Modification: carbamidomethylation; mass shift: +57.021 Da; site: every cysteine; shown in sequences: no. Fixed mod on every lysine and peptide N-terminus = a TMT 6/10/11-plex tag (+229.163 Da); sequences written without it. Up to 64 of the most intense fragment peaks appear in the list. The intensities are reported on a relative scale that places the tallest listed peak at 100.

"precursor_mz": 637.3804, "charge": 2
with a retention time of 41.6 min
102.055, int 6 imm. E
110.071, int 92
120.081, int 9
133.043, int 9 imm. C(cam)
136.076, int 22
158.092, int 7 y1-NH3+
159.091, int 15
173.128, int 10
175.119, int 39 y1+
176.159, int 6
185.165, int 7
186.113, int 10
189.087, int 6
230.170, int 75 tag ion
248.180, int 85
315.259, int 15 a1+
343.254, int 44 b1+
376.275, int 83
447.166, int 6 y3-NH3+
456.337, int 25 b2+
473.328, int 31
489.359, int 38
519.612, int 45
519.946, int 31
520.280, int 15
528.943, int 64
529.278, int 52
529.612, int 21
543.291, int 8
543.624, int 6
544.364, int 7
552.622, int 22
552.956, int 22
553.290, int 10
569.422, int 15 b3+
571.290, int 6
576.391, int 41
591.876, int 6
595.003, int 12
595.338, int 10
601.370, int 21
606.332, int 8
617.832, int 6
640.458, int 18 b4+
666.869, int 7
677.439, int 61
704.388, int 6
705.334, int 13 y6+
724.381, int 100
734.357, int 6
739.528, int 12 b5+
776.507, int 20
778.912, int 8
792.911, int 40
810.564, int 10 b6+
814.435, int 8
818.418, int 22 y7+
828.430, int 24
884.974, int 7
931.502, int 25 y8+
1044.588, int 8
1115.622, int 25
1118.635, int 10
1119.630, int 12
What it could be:
1) LIIAVACER (very high, 99%)
Modifications: only the fixed ones
Monoisotopic mass: 1272.7427 Da
Error: +2.8 ppm
Explained intensity: 23%
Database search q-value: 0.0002
Protein match: DUF116 domain-containing protein (DQK91_04075, A0A6P1ZK71)

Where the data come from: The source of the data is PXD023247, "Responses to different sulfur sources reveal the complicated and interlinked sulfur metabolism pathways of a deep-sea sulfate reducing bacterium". Sampled organism(s): Oceanidesulfovibrio marinus. Sample conditions: run type: fraction series; strain: CS1; material: cells. The digesting enzyme was trypsin. The fragmentation method was HCD, and the measurements were made on Q Exactive Plus.